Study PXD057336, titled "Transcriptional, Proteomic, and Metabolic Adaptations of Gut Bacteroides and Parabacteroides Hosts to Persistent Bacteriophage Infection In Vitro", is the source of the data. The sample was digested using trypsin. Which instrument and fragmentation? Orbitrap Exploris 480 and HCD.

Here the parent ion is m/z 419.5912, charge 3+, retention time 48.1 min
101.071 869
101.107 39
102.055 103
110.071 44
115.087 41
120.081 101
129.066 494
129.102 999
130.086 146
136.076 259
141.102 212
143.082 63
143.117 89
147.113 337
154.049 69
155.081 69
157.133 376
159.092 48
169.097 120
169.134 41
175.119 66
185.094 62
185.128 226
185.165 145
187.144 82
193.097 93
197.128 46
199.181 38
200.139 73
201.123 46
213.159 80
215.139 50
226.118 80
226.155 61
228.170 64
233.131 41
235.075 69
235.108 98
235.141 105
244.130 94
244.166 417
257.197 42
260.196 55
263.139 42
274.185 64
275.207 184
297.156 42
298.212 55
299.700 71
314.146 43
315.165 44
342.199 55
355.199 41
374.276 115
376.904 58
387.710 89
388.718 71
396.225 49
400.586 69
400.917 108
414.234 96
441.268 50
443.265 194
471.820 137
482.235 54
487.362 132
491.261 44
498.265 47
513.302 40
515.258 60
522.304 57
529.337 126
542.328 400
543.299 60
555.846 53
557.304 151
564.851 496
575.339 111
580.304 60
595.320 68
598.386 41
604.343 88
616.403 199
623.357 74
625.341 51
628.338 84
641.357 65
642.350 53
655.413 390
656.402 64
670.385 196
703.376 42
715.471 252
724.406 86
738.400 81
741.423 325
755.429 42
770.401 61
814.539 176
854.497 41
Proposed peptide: GAADKVVELVKK, probability 99%
Elemental formula: C56H101N15O17
Calculated mass: 1255.7500 Da
Mass error: +1.4 ppm
Cleavages seen: 11 of 11
Measured neutral mass: 1255.752 Da
Order not fixed by the main ion series: none
Fragment matches:
- 101.071: a2
- 101.107: immonium K
- 102.055: immonium E
- 129.066: b2
- 129.102: y1-H2O
- 130.086: y1-NH3
- 147.113: y1
- 257.197: y2-H2O
- 263.139: b6-NH3(2+)
- 275.207: y2
- 299.700: y5-H2O(2+)
- 315.165: int ADK
- 342.199: int VEL
- 374.276: y3
- 376.904: y10(3+)
- 400.586: y11(3+)
- 414.234: int ADKV
- 441.268: int VVEL
- 471.820: y8(2+)
- 487.362: y4
- 529.337: y9(2+)
- 555.846: y10-H2O(2+)
- 564.851: y10(2+)
- 598.386: y5-H2O
- 616.403: y5
- 641.357: b7
- 715.471: y6
- 770.401: b8
- 814.539: y7